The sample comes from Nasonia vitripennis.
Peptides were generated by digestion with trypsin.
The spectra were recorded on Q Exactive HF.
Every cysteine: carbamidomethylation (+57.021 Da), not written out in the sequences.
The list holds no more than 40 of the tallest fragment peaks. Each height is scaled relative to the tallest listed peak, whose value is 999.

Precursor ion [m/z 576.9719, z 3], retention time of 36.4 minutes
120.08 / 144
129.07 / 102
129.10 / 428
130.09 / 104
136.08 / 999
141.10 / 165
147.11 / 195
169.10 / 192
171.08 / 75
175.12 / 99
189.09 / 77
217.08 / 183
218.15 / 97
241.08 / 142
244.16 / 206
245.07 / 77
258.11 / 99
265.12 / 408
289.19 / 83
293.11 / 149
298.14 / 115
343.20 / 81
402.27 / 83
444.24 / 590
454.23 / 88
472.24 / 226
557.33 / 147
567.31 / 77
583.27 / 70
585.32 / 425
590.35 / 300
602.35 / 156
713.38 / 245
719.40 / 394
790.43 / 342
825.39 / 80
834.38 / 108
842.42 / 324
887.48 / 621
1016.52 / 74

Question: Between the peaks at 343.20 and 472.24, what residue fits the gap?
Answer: The gap amounts to 129.04; the matching residue is glutamate (E) at residue mass 129.04.

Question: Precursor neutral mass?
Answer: The neutral mass is 1727.894 Da, from (m/z − 1.00728) × 3.

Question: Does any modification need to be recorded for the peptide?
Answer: None.

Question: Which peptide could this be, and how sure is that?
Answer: {"KVDEIQEPAESTLAAK": "99%"}

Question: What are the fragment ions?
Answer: y1-H2O 129.10, y1-NH3 130.09, internal PA-CO 141.10, y1 147.11, internal PA 169.10, internal ST-H2O 171.08, internal ST 189.09, internal ES 217.08, y2 218.15, internal DE 245.07, internal QE 258.11, y3 289.19, internal EPA 298.14, b3 343.20, y4 402.27, y9²⁺ 444.24, b4-H2O 454.23, b4 472.24, a5 557.33, b5-H2O 567.31, b5 585.32, y6 590.35, b6 713.38, y7 719.40, y8 790.43, b7-NH3 825.39, b7 842.42, y9 887.48, y10 1016.52